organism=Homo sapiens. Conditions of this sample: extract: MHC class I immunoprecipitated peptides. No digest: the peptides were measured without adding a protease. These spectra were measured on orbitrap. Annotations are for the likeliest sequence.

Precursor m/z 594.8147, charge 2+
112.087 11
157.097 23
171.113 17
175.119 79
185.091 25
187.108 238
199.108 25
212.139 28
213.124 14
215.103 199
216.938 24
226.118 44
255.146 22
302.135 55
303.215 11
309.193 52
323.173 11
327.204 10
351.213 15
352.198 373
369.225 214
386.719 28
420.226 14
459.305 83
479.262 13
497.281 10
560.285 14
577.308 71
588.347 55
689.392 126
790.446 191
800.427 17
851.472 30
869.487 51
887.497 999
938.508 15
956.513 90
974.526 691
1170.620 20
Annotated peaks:
y1 +R: 175.119
y2 +K: 303.215
y4 +GV: 459.305
y5 +E: 588.347
y6 +T: 689.392
y7 +T: 790.446
y8 +P: 887.497
y9 +S: 974.526
b2 +DV: 215.103
b3 +S: 302.135
y7-H2O 2+: 386.719
y8-H2O: 869.487
y9-H2O: 956.513
a2: 187.108
internal GV: 157.097
internal PT-CO: 171.113
internal SP: 185.091
internal PT: 199.108
immonium R-NH3: 112.087
Call: DVSPTTEGVKR [99%]
Mods: none
Molecular formula: C49H85N15O19
Mass error: +0.2 ppm
Intensity explained: 75%
Backbone bonds with an ion: 8 of 10